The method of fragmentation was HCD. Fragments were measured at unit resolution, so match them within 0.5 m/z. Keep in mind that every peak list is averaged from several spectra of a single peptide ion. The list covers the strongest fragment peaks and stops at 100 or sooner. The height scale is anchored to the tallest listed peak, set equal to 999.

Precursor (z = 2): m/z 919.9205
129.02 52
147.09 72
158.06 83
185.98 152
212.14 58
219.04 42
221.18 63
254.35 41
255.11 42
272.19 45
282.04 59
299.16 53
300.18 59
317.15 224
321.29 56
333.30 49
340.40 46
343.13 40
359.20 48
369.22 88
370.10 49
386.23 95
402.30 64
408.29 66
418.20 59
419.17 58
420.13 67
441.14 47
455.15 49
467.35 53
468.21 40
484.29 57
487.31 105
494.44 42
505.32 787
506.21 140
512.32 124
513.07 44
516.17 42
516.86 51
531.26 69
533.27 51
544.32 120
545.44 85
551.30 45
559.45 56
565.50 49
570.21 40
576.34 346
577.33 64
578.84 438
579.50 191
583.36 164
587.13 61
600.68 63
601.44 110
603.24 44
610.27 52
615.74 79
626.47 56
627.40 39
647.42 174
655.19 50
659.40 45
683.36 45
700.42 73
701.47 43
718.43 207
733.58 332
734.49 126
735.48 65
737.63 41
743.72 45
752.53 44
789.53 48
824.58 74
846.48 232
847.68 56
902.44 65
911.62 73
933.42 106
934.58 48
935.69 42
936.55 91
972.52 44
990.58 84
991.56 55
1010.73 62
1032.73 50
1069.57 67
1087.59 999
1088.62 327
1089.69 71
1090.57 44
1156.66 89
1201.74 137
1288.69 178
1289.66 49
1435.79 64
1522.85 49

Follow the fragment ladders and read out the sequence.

The precursor has m/z 919.9205 and charge 2+, which gives a neutral mass of 1837.826 Da.

Starting from water plus a proton (19.018), the y series reads from the C-terminus:
y1 147.09: +128.07 = K/Q
y3 321.29: +174.20 = tentatively A + C, or S + S, order unknown
y4 408.29: +87.00 = S
y5 505.32: +97.03 = P
y6 576.34: +71.02 = A
y7 647.42: +71.08 = A
y8 718.43: +71.01 = A
y9 789.53: +71.10 = A
y10 846.48: +56.95 = G
y11 933.42: +86.94 = S
y12 990.58: +57.16 = G
y13 1087.59: +97.01 = P
y14 1201.74: +114.15 = N
y15 1288.69: +86.95 = S
y16 1435.79: +147.10 = F
y17 1522.85: +87.06 = S
From the last y ion to the intact peptide (MH+): 315.98 = an unassigned stretch

From a start of one proton (1.007), the b ions read from the N-terminal end:
b2 185.98: +184.97 = tentatively A + N, or G + K/Q, order unknown
b3 317.15: +131.17 = M
b? 551.30: +234.15 = an unassigned stretch

The steps fix [gap 184.97]MSFSNPGSGAAAAPS[gap 174.20](K/Q), where a mass stands for residues that they leave open.

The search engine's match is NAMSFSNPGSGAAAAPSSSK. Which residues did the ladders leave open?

184.97 Da is NA, whose residues add up to 185.080.
174.20 Da is SS, whose residues add up to 174.064.
Peptide mass: 1837.826 Da (calculated).

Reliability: 0.99
Assignments:
m/z 147.09: y1
m/z 158.06: a2
m/z 185.98: b2
m/z 299.16: b3-H2O
m/z 300.18: b3-NH3
m/z 317.15: b3
m/z 321.29: y3
m/z 386.23: b4-H2O
m/z 408.29: y4
m/z 467.35: y11++
m/z 487.31: y5-H2O
m/z 505.32: y5
m/z 506.21: y5 iso1
m/z 533.27: b5-H2O
m/z 544.32: y13++
m/z 551.30: b5
m/z 576.34: y6
m/z 577.33: y6 iso1
m/z 601.44: y14++
m/z 610.27: a6
m/z 647.42: y7
m/z 700.42: y8-H2O
m/z 718.43: y8
m/z 789.53: y9
m/z 846.48: y10
m/z 933.42: y11
m/z 934.58: y11 iso1
m/z 972.52: y12-H2O
m/z 990.58: y12
m/z 991.56: y12 iso1
m/z 1069.57: y13-H2O
m/z 1087.59: y13
m/z 1088.62: y13 iso1
m/z 1201.74: y14
m/z 1288.69: y15
m/z 1289.66: y15 iso1
m/z 1435.79: y16
m/z 1522.85: y17